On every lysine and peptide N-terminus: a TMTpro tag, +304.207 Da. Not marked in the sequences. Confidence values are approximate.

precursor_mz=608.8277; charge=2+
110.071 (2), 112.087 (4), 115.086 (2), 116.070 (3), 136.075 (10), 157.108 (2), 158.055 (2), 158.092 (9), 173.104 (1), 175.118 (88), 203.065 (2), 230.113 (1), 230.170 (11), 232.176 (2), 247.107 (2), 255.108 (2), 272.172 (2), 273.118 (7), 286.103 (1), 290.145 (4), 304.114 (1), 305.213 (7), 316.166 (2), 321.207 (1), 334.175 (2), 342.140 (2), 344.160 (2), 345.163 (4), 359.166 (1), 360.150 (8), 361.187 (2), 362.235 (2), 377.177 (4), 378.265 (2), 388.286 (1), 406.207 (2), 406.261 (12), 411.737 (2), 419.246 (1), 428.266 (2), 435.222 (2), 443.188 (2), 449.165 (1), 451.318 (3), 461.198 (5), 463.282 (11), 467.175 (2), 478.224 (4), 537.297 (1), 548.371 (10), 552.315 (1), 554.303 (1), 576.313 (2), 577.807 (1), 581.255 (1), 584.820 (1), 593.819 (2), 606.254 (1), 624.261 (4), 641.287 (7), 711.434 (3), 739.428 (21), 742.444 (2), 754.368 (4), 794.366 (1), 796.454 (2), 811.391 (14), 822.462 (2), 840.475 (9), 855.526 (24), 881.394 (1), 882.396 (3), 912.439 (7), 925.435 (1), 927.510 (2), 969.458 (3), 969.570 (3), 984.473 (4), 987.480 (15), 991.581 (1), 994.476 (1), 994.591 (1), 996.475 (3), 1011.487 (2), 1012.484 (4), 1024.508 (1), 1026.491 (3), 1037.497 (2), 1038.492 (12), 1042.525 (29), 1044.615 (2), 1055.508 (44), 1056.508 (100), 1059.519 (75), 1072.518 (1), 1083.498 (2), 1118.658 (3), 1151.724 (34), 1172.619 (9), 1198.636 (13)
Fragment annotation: 175.12 is y1; 290.15 is y2; 377.18 is y3; 478.22 is y4; 641.29 is y5; 754.37 is y6; 811.39 is y7; 406.26 is b1; 463.28 is b2; 739.43 is b4; 840.48 is b5; 927.51 is b6; 157.11 is y1-H2O; 158.09 is y1-NH3; 273.12 is y2-NH3; 359.17 is y3-H2O; 360.15 is y3-NH3; 461.20 is y4-NH3; 624.26 is y5-NH3; 794.37 is y7-NH3; 822.46 is b5-H2O; 378.27 is a1; 548.37 is a3; 711.43 is a4; 286.10 is TSD-H2O internal; 304.11 is TSD internal; 334.18 is GIY internal; 435.22 is GIYT internal; 467.18 is YTSD internal; 112.09 is R-NH3 immonium; 136.08 is Y immonium; 305.21 is cleaved tag
Possible sequences:
1. TGIYTSDR - almost certain
Modified residues: only the fixed ones; Matched intensity: 35%; Cleavages seen: 7 of 7; Protein match: Large ribosomal subunit protein mL41 (Mrpl41, Q9CQN7); Location: 39-46; Taxon: Mus musculus; Precursor neutral mass: 1215.641 Da; Stretches of unproven order: none

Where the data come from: The sample analysed here came from Mus musculus. Digestion protease: trypsin. Data were collected on Orbitrap Fusion Lumos.